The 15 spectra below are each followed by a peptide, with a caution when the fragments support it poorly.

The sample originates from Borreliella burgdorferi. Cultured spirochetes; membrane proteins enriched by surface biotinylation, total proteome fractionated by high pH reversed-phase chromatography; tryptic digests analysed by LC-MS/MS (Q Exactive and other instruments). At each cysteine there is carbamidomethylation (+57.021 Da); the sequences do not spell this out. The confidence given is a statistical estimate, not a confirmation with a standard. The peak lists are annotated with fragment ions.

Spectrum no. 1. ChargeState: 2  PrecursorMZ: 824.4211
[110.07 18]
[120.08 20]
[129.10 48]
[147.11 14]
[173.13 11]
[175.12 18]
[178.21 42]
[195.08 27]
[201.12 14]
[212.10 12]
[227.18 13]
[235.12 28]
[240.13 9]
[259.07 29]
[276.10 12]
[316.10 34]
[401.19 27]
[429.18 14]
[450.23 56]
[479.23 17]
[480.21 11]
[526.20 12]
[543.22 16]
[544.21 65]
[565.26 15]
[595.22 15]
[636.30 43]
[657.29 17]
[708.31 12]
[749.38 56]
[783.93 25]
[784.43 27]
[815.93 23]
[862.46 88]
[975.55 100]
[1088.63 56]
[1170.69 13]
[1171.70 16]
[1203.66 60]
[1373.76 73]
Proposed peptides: no peptide assigned

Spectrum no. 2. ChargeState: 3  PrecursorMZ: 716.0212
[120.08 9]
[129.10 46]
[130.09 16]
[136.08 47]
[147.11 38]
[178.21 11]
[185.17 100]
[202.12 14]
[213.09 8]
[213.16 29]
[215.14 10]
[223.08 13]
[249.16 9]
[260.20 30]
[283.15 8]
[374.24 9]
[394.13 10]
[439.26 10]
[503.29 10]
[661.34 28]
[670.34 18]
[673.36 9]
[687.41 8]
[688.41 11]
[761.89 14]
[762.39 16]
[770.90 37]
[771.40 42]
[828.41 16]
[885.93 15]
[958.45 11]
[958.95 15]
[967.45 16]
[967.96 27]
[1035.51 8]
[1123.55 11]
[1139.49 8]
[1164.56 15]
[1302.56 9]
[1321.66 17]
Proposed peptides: no peptide assigned

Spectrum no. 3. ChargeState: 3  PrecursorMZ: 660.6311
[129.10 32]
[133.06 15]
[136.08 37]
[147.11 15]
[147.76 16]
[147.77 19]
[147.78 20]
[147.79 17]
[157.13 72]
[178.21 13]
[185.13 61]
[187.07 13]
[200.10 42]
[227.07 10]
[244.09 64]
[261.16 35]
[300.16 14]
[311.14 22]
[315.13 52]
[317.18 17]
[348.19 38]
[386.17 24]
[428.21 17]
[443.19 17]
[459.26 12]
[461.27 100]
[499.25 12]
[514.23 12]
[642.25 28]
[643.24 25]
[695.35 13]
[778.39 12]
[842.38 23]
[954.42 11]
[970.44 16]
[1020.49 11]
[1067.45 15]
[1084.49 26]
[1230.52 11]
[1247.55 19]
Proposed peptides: no reliable match

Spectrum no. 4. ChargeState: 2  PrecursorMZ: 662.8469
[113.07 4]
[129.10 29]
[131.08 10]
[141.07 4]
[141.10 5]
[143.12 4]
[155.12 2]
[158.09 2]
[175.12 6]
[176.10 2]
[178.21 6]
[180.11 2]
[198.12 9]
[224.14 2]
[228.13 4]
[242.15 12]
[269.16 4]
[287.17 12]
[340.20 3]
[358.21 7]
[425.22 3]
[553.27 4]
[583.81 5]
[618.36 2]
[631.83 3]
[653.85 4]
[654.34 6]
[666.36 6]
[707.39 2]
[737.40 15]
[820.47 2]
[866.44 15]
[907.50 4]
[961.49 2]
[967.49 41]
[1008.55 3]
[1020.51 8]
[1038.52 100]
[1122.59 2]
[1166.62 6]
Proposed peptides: unknown

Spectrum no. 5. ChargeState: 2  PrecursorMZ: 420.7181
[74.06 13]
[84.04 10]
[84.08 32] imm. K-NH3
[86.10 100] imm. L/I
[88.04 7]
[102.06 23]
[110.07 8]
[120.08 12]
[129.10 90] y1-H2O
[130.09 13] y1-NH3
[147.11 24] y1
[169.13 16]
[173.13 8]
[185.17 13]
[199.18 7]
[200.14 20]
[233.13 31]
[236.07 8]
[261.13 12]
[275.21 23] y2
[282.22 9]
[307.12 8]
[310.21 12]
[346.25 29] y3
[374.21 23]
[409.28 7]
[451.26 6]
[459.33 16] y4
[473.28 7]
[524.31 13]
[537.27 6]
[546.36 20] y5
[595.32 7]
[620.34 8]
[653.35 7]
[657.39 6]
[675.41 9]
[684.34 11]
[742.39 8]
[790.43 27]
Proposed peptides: {"(ac)-AT(ph)SLAKK": 0.90, "(ac)-ATS(ph)LAKK": 0.10}
Too few site-determining ions to place the modification firmly.
Order not shown by the fragments: A1-T2

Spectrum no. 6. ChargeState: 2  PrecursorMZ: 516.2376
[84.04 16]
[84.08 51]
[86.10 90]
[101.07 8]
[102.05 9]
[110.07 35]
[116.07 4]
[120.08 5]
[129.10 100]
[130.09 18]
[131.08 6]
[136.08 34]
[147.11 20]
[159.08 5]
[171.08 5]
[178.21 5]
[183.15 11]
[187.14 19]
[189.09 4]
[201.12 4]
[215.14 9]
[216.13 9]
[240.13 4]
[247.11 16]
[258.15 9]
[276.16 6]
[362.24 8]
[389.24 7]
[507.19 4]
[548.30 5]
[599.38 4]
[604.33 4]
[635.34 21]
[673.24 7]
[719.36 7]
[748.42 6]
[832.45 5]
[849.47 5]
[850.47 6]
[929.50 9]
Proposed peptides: unknown

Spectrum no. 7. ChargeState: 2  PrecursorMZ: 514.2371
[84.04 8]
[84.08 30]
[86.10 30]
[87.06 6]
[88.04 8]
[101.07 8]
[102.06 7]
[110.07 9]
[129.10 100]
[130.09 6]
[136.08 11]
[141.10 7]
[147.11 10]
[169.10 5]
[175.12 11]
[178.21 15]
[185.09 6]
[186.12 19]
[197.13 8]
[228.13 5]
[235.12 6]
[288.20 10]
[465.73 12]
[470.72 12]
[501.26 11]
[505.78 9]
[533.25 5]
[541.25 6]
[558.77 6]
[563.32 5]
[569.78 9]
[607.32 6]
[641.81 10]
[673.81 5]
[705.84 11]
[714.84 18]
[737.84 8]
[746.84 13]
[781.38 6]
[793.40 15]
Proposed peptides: none found

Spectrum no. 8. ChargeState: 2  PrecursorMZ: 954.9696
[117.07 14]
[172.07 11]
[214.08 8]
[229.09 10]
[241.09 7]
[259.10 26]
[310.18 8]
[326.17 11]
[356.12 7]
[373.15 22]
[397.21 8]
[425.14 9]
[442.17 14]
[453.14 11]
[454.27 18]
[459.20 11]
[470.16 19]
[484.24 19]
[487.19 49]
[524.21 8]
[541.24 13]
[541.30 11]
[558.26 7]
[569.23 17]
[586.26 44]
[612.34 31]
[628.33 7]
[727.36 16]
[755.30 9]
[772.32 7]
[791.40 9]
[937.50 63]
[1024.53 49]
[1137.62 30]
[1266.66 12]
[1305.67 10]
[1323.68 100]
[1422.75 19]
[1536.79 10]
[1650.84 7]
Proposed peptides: no confident match

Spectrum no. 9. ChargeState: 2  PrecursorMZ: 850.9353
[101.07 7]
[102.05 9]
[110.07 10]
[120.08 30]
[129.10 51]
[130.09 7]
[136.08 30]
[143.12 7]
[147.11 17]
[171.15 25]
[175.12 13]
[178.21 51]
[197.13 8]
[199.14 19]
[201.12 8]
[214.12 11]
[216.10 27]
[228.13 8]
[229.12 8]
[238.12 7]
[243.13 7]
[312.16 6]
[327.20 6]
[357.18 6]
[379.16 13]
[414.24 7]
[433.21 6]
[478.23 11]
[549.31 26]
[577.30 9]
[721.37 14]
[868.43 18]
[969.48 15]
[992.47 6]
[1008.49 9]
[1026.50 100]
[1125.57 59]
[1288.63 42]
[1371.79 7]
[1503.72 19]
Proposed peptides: unassigned

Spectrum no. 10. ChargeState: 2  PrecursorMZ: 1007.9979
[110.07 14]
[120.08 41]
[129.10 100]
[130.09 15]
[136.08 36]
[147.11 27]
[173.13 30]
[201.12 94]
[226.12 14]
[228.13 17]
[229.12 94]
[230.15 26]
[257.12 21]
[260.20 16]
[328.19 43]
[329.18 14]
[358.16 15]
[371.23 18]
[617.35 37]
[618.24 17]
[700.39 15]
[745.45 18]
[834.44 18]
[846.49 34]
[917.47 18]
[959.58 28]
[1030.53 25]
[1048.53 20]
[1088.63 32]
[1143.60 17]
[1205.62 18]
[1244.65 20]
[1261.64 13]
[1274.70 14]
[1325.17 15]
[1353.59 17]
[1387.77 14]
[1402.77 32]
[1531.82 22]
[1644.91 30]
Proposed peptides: not identified

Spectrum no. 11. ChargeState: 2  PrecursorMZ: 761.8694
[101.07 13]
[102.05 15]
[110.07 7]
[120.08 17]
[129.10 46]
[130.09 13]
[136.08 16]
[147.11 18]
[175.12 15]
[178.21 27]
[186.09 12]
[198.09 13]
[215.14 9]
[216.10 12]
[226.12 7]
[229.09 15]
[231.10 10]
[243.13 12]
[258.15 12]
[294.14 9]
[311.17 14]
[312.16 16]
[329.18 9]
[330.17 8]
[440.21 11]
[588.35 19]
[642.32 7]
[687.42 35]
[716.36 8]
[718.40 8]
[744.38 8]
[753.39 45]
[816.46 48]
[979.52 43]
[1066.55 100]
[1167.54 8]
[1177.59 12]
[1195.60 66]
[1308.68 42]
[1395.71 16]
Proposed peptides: no confident match

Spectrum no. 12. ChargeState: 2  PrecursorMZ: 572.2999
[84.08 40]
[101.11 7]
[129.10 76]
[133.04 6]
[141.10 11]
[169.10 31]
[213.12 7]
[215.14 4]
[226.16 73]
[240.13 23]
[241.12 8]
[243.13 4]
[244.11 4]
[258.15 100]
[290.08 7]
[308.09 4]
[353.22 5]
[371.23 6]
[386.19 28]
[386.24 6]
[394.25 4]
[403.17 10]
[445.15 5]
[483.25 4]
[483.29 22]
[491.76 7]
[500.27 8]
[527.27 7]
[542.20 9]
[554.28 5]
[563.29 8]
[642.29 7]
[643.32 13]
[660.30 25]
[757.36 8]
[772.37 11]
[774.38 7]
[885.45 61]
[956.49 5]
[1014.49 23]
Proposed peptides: unknown

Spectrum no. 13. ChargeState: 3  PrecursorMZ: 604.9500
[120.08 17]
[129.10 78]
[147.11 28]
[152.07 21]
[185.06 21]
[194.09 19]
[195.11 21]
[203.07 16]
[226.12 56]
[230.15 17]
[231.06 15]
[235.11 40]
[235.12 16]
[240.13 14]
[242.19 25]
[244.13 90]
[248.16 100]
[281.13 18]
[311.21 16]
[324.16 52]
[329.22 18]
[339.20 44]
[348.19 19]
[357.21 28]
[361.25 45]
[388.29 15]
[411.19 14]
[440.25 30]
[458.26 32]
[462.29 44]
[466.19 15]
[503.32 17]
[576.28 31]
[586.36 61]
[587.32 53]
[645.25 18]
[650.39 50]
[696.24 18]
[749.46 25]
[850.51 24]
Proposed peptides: unassigned

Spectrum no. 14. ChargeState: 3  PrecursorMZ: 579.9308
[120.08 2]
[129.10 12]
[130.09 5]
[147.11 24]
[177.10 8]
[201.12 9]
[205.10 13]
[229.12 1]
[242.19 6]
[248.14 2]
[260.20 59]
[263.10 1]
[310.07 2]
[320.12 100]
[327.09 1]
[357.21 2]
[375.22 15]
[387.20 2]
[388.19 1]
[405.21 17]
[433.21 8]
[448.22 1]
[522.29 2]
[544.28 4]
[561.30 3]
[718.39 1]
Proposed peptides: unidentified

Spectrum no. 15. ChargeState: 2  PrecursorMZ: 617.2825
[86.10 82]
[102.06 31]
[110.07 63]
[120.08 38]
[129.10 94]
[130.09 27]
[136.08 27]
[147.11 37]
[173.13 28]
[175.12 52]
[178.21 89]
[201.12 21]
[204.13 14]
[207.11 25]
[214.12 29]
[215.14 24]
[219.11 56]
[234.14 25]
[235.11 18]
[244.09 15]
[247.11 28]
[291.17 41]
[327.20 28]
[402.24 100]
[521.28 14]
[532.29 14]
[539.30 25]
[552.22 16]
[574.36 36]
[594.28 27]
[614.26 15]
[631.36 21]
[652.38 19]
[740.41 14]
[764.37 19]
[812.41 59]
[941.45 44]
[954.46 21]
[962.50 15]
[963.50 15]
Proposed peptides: unknown